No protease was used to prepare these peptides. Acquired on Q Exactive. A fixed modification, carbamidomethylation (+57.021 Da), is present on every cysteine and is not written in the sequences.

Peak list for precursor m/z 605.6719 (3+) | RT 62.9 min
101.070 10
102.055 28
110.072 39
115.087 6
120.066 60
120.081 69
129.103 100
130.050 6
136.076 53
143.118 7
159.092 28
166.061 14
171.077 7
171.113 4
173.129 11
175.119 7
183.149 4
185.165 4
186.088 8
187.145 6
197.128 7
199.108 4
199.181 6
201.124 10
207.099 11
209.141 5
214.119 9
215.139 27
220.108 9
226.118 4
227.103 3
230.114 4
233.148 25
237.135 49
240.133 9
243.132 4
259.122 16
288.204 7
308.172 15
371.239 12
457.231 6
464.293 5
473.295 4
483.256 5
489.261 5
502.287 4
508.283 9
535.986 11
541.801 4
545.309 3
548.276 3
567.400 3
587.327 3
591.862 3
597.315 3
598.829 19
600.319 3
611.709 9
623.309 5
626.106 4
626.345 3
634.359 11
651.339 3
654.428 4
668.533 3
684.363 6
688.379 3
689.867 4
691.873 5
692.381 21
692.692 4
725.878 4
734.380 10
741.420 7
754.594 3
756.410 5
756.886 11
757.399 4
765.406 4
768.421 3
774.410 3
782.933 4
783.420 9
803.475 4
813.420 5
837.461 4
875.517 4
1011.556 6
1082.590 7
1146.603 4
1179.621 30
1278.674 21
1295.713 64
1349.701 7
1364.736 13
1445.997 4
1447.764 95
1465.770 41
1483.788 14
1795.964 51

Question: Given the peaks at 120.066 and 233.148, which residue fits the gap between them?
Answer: It works out to 113.082, which fits leucine or isoleucine (L/I) (residue mass 113.084).

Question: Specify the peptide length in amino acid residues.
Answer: Peptide length = 17 residues.

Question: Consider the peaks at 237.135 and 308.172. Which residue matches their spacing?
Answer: That is a gap of 71.037, so it matches alanine (A) (residue mass 71.037).

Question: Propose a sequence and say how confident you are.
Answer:
  VHASLDKFLANVSTVLT (prob. 99%)

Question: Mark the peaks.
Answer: 102.06: y1-H2O; 110.07: imm. H; 120.07: y1; 120.08: imm. F; 173.13: internal-SL-CO; 186.09: internal-AN; 201.12: internal-SL; 209.14: a2; 214.12: internal-NV; 215.14: y2-H2O; 233.15: y2; 237.14: b2; 308.17: b3; 502.29: y5-H2O; 508.28: b5; 541.80: b10++; 598.83: b11++; 623.31: b6; 691.87: b13++; 734.38: b7-NH3; 782.93: b15-H2O++; 783.42: b15-NH3++; 1011.56: b9; 1082.59: b10; 1179.62: b11-NH3; 1278.67: b12-NH3; 1295.71: b12; 1364.74: b13-H2O; 1465.77: b14-H2O; 1483.79: b14

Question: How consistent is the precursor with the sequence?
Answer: Expected m/z 605.6719; deviation 0.0 ppm.

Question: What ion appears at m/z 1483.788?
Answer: The ion b14 accounts for m/z 1483.788: the first 14 residues (VHASLDKFLANVST), charge 1+.